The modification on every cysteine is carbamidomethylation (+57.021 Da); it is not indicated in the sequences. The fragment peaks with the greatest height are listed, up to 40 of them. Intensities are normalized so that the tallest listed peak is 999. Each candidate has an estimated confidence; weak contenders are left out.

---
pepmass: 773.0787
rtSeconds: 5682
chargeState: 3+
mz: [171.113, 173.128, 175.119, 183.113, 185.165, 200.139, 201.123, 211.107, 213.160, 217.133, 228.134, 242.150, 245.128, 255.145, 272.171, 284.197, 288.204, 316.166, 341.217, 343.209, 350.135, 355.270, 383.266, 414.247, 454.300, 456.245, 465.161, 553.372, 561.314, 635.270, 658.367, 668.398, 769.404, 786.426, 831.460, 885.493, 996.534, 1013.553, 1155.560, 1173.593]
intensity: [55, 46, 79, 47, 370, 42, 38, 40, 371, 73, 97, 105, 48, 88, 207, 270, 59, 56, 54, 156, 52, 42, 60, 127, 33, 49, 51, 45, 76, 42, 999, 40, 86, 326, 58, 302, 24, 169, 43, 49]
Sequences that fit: {"IVAVGLDYADSSLQVQPFAAPR": "99%"}
Modifications: none | Precursor error: +1.2 ppm | Bonds covered: 15 of 21
Peak identities:
658.367,y6
213.160,b2
185.165,a2
786.426,y7
885.493,y8
284.197,b3
272.171,y2
1013.553,y9
343.209,y3
414.247,y4
242.150,internal-LQ
228.134,internal-QV
255.145,y2-NH3
769.404,y7-NH3
175.119,y1
561.314,y5
217.133,internal-PF-CO
383.266,b4
831.460,b8
316.166,internal-PFA
171.113,internal-VA
341.217,internal-LQV
350.135,internal-DYA
465.161,internal-DYAD
245.128,internal-PF
183.113,internal-SL-H2O
173.128,internal-SL-CO
553.372,b6
355.270,a4
200.139,internal-QV-CO
668.398,b7
201.123,internal-SL
996.534,y9-NH3

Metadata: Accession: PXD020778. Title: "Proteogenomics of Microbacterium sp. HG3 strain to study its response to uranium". The sample comes from Microbacterium sp. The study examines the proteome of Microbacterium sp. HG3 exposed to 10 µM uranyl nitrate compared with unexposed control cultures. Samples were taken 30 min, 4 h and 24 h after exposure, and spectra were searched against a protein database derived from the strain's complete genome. Recorded for this sample: strain: HG3. The proteins underwent trypsin digestion. Acquisition was done on Q Exactive HF.